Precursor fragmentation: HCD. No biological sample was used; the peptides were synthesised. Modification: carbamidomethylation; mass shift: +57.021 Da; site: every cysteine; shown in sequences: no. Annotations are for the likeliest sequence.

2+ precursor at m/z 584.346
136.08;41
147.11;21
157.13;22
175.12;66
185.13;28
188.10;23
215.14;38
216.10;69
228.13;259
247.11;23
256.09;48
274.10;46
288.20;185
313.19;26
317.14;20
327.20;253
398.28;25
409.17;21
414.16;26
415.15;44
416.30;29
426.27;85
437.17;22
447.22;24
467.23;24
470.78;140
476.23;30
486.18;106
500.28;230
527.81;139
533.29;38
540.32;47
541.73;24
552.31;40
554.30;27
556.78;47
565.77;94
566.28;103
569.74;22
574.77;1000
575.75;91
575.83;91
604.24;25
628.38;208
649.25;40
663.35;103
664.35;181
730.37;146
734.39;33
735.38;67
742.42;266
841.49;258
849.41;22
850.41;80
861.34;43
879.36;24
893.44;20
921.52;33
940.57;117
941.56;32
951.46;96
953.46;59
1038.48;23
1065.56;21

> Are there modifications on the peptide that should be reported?
No modifications to list.

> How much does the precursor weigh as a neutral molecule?
1166.677 Da, calculated as (m/z − 1.00728) × 2.

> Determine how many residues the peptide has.
It has 10 residues.

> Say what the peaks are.
175.12 [y1 +R]; 416.30 [y3 +LK]; 628.38 [y5 +PD]; 742.42 [y6 +N]; 841.49 [y7 +V]; 470.78 [y8++ +V]; 527.81 [y9++ +N]; 228.13 [b2 +IN]; 327.20 [b3 +V]; 426.27 [b4 +V]; 540.32 [b5 +N]; 734.39 [b7-H2O]; 398.28 [a4]; 575.83 [p-NH3++]; 313.19 [int. NVV]

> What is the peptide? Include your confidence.
INVVNPDLKR
ID confidence: 99%

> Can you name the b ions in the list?
b2, b3, b4 and b5.

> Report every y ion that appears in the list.
y1, y3, y5, y6, y7, y8 and y9.